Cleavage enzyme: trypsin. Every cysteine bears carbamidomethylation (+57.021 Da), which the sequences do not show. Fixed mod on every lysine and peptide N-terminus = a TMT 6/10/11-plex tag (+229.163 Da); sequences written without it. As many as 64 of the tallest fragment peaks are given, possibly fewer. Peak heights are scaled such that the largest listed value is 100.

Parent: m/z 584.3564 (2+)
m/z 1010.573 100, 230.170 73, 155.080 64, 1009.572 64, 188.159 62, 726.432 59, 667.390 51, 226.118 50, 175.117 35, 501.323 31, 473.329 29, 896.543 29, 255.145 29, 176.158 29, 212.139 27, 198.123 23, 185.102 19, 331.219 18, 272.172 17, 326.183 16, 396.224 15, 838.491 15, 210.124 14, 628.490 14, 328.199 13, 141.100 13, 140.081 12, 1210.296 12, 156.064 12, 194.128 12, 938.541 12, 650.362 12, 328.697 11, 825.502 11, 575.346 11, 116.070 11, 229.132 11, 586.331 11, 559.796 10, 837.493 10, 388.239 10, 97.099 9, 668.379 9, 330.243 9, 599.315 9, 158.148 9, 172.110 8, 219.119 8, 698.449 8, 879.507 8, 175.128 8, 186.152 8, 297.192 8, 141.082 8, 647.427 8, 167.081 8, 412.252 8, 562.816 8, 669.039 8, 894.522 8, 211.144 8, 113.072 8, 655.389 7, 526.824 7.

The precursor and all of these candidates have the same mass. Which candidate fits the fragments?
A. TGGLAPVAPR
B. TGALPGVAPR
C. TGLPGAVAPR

(C)
Match counts for b and y ions: 8 for A, 8 for B and 11 for C.

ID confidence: 0.99
Peaks accounted for: y1 = 175.12, y2 = 272.17, y7 = 667.39, y9 = 837.49, b1 = 331.22, b2 = 388.24, b3 = 501.32, b5 = 655.39, b6 = 726.43, b7 = 825.50, b8 = 896.54, y2-NH3 = 255.15, y3-NH3 = 326.18, y7-NH3 = 650.36, a3 = 473.33, p-H2O²⁺ = 575.35, internal PGA = 226.12, internal PGAVA = 396.22, intact tag = 230.17